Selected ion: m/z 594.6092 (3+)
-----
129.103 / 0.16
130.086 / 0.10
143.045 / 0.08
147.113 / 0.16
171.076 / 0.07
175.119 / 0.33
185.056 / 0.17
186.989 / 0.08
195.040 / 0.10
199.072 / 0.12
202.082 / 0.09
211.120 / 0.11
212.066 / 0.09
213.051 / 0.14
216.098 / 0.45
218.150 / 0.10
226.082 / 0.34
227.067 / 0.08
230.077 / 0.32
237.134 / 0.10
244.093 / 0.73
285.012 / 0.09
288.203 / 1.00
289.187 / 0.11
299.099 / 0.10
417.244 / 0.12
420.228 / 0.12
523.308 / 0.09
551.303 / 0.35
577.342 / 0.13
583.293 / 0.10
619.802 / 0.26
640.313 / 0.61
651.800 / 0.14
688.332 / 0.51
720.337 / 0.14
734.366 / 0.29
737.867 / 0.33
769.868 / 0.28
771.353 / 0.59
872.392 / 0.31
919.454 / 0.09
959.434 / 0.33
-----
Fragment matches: nothing assigned
Proposed peptide: not identified
Observed mass: 1780.806 Da

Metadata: The digest was prepared with trypsin. The spectra were recorded on Q Exactive Plus.